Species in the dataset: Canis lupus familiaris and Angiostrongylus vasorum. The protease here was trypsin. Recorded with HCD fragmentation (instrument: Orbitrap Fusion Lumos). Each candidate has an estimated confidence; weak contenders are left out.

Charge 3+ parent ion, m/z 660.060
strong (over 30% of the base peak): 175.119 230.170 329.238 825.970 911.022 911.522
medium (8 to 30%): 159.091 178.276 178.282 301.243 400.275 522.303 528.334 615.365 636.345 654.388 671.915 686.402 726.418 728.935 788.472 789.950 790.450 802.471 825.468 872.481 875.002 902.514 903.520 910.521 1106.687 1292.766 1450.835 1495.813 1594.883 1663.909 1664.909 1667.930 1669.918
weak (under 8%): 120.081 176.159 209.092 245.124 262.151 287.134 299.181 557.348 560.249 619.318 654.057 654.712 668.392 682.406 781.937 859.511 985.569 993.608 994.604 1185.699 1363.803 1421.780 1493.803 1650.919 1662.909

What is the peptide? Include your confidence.
(tmt)-VAQSAWLK(tmt)NFLSR (0.99)

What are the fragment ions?
- y1 +R, 175.119
- y2 +S, 262.151
- y4 +FL, 522.303
- y5 +N, 636.345
- y6 +K(tmt), 993.608
- y7 +L, 1106.687
- y8 +W, 1292.766
- y9 +A, 1363.803
- y9 2+, 682.406
- y10 +S, 1450.835
- y11 2+ +Q, 789.950
- y12 2+ +A, 825.468
- b1 +(tmt)-V, 329.238
- b2 +A, 400.275
- b3 +Q, 528.334
- b4 +S, 615.365
- b5 +A, 686.402
- b6 +W, 872.481
- b7 +L, 985.569
- b8 2+ +K(tmt), 671.915
- b9 2+ +N, 728.935
- b10 2+ +F, 802.471
- y2-NH3, 245.124
- y5-NH3, 619.318
- b5-H2O, 668.392
- a1, 301.243
- precursor-H2O 3+, 654.057
- precursor-NH3 3+, 654.388
- int AQS, 287.134
- Imm-F, 120.081
- Imm-W, 159.091
- tag ion, 230.170
- y11 2+ iso1, 790.450
- y12 2+ iso1, 825.970
- y6 iso1, 994.604

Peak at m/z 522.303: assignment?
You are looking at y4 at m/z 522.303, which corresponds to the last 4 residues (FLSR), charge 1+.

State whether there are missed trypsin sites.
The number of missed sites is 1: after K8.